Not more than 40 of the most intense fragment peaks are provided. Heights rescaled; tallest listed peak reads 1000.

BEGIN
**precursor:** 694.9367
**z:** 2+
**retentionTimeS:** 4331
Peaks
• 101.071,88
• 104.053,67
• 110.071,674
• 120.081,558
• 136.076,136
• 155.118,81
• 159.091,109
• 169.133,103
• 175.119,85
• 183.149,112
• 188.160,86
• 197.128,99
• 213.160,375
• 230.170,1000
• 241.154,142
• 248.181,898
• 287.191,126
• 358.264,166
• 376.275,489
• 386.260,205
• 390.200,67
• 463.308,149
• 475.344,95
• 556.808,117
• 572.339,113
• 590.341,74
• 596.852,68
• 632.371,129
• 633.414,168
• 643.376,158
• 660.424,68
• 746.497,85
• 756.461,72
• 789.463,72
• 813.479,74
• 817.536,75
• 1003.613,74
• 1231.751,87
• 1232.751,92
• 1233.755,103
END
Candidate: (+229.16)-GVWALGLSK(+229.16), probability 99%
Modifications: a TMT 6/10/11-plex tag on the N-terminus and a TMT 6/10/11-plex tag on K9
Chemical formula: C60[13C]8H111N13[15N]2O15
Share of listed intensity explained: 41%
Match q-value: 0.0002
From protein: Tripartite motif containing 35-28 (trim35-28, I3JZW9)
Protein positions: 384-392
Organism: Oreochromis niloticus
Precursor neutral mass: 1387.859 Da
Residues the ladder does not order: none
Assigned peaks: 159.091 [W immonium] | 230.170 [whole tag] | 287.191 [b1] | 358.264 [a2] | 376.275 [y1] | 386.260 [b2] | 463.308 [y2] | 572.339 [b3] | 633.414 [y4] | 643.376 [b4] | 746.497 [y5] | 756.461 [b5] | 813.479 [b6] | 817.536 [y6] | 1003.613 [y7]

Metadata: This one is from Oreochromis niloticus niloticus. Sample details: fraction: 10. Digestion enzyme: trypsin. The spectra come from Q Exactive, and fragmentation was by HCD.